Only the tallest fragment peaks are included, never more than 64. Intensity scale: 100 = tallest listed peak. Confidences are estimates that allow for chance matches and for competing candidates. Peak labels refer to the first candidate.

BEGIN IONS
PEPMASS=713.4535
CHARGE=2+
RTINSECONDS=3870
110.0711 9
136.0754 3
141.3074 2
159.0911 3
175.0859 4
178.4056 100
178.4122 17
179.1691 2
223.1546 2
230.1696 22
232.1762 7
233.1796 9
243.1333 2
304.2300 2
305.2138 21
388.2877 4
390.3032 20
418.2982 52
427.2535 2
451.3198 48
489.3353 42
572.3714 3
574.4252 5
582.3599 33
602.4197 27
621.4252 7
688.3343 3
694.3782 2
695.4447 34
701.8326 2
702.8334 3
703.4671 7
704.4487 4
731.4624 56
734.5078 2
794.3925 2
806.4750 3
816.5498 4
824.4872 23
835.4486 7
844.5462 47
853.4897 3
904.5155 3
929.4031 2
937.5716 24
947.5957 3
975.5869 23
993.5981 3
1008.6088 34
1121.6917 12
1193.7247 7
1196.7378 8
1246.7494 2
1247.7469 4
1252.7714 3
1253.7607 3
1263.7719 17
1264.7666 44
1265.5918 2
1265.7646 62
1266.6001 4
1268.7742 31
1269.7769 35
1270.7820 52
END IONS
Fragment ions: y_1 +K[+304.2071] = 451.3198, y_2 +M = 582.3599, y_3 +L = 695.4447, y_4 +E = 824.4872, y_5 +L = 937.5716, y_6 +A = 1008.6088, b_1 +[+304.2071]-L = 418.2982, b_2 +A = 489.3353, b_3 +L = 602.4197, b_4 +E = 731.4624, b_5 +L = 844.5462, b_6 +M = 975.5869, y_4-H2O = 806.4750, a_1 = 390.3032, a_3 = 574.4252, a_4 = 703.4671, a_5 = 816.5498, a_6 = 947.5957, prec-H2O^2+ = 704.4487, internal LE = 243.1333, internal ALEL = 427.2535, whole tag = 305.2138
Plausible peptides:
#1 [+304.2071]-LALELMK[+304.2071] (prob. 0.99)
PTMs: a TMTpro tag on the N-terminus and a TMTpro tag on K7 | Chemical formula: C53[13C]14H118N10[15N]4O16S | Mass error: +0.2 ppm | Intensity explained: 50% | Observed mass: 1424.892 Da | Order not fixed by the main ion series: none

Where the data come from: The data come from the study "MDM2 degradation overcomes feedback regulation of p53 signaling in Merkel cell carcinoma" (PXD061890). The analysed material came from Homo sapiens. Enzyme: trypsin. Recorded with HCD fragmentation (instrument: Orbitrap Fusion Lumos).